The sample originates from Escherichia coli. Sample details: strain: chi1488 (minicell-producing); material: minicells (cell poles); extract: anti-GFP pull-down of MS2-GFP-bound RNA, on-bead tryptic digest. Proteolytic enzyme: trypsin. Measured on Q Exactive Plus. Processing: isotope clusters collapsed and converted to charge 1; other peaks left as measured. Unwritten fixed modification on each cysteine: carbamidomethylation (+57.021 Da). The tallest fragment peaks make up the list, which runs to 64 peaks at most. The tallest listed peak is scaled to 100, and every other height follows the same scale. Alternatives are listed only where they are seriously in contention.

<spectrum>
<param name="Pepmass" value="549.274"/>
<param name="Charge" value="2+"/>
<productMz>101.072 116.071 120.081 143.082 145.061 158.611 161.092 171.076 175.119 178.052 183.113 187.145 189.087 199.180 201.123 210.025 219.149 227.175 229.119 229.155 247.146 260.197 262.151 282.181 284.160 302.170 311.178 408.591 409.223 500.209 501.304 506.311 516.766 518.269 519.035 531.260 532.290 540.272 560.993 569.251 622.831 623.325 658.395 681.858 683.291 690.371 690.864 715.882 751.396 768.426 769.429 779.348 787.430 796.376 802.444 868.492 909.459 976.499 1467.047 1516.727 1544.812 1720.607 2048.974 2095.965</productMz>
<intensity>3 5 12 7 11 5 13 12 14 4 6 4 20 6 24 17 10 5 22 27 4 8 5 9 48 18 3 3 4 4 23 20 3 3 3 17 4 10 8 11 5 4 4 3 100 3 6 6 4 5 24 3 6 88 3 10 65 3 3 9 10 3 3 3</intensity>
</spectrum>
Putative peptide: STLLNCFSR (high)
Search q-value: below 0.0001; Taxon: Escherichia coli; Residues whose order the peaks leave open: S1-T2
Ions assigned: F immonium (120.081), a2 (161.092), b2-H2O (171.076), y1 (175.119), b2 (189.087), int LL-CO (199.180), int LL (227.175), y2 (262.151), b3-H2O (284.160), b3 (302.170), y3 (409.223), parent-H2O^2+ (540.272), y4 (569.251), y5 (683.291), y6-NH3 (779.348), y6 (796.376), y7 (909.459)